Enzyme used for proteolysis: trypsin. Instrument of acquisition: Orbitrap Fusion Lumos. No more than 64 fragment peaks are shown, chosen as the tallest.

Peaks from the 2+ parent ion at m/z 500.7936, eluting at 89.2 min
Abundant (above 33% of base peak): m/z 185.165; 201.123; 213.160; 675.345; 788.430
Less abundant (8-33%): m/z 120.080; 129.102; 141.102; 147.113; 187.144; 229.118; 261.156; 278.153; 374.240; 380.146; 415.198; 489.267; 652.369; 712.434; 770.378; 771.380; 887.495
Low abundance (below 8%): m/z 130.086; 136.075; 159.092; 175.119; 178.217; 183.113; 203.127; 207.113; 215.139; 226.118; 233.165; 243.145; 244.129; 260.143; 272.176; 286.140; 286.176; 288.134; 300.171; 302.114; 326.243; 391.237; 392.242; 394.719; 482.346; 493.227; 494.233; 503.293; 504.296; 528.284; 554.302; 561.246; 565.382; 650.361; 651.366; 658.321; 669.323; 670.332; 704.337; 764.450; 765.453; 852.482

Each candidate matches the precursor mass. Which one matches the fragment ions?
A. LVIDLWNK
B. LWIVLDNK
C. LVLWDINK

LVLWDINK, labeled C. A count of matched b and y ions gives 8 for A, 5 for B and 10 for C.

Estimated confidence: secure, 99%
Marked peaks: 129.102 [y1-H2O], 130.086 [y1-NH3], 147.113 [y1], 159.092 [imm W], 185.165 [a2], 201.123 [int DI-CO], 213.160 [b2], 229.118 [int DI], 243.145 [y2-H2O], 244.129 [y2-NH3], 261.156 [y2], 272.176 [int LW-CO], 300.171 [int LW], 302.114 [int WD], 326.243 [b3], 374.240 [y3], 394.719 [y6 2+], 415.198 [int LWD], 489.267 [y4], 528.284 [int LWDI], 658.321 [y5-NH3], 675.345 [y5], 788.430 [y6], 887.495 [y7]